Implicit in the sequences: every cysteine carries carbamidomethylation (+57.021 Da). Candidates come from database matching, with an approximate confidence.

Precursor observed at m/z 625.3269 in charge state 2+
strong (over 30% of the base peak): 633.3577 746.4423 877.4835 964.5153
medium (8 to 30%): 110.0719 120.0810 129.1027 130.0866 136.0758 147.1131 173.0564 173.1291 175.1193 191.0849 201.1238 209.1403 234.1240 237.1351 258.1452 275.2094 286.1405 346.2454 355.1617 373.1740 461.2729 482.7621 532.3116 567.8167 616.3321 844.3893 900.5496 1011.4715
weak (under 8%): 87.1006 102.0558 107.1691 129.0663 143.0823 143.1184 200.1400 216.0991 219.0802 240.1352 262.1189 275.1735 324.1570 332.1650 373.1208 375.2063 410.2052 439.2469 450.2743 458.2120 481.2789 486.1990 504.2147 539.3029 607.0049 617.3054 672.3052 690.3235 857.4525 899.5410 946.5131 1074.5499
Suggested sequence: DGISMLTADAKK
Conf.: 0.99
Competing matches: n/a
Mods: none; Elemental formula: C52H92N14O19S; Calculated mass: 1248.6384 Da; Explained intensity: 70%; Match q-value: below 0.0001; Protein match: Junctional adhesion molecule A (F11r, O88792); Organism: Mus musculus; Residues the ladder does not order: none
Fragment matches: y1-H2O = 129.1027, y1-NH3 = 130.0866, y1 = 147.1131, b2 = 173.0564, internal IS-CO = 173.1291, internal SM-CO = 191.0849, internal AK = 200.1400, internal IS = 201.1238, internal SM = 219.0802, a3 = 258.1452, y2 = 275.2094, b3 = 286.1405, internal ISM = 332.1650, y3 = 346.2454, b4-H2O = 355.1617, b4 = 373.1740, y8++ = 439.2469, y4 = 461.2729, y9++ = 482.7621, b5-H2O = 486.1990, b5 = 504.2147, y5 = 532.3116, y10++ = 539.3029, y11++ = 567.8167, b6 = 617.3054, y6 = 633.3577, y7 = 746.4423, y8 = 877.4835, y9-H2O = 946.5131, y9 = 964.5153

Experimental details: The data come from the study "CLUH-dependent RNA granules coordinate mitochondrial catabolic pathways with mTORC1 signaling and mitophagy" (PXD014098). Taxonomy: Mus musculus. Recorded for this sample: material: primary hepatocytes; genotype: liver-specific Cluh knockout. Digested with trypsin. Instrument: Q Exactive (fragmentation by HCD).